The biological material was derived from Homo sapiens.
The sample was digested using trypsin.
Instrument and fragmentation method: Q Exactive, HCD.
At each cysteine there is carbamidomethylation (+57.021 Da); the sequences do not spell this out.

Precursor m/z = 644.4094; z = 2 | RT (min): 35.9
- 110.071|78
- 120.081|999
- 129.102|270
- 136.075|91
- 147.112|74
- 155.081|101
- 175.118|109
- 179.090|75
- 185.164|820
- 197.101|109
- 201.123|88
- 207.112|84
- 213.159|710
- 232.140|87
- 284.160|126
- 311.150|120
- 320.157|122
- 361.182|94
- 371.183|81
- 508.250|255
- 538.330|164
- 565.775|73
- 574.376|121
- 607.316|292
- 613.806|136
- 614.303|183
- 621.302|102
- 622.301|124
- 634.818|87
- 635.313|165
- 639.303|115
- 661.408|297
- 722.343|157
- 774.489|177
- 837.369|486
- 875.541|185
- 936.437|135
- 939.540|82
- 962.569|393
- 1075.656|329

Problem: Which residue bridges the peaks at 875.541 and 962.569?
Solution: Peak-to-peak difference 87.028; matches serine (S), residue mass 87.032.

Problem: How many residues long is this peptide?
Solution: 12 amino acid residues.

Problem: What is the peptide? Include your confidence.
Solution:
* LVLSTLSGR(+10)PVK(+8) (high)

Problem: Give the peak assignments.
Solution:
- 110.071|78 ?
- 120.081|999 ?
- 129.102|270 ?
- 136.075|91 ?
- 147.112|74 ?
- 155.081|101 ?
- 175.118|109 ?
- 179.090|75 ?
- 185.164|820 a2+
- 197.101|109 ?
- 201.123|88 ?
- 207.112|84 ?
- 213.159|710 b2+
- 232.140|87 ?
- 284.160|126 ?
- 311.150|120 ?
- 320.157|122 ?
- 361.182|94 ?
- 371.183|81 ?
- 508.250|255 ?
- 538.330|164 y10++
- 565.775|73 ?
- 574.376|121 y5+
- 607.316|292 ?
- 613.806|136 ?
- 614.303|183 ?
- 621.302|102 ?
- 622.301|124 ?
- 634.818|87 ?
- 635.313|165 ?
- 639.303|115 ?
- 661.408|297 y6+
- 722.343|157 ?
- 774.489|177 y7+
- 837.369|486 ?
- 875.541|185 y8+
- 936.437|135 ?
- 939.540|82 ?
- 962.569|393 y9+
- 1075.656|329 y10+

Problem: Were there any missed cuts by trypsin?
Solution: Zero missed sites.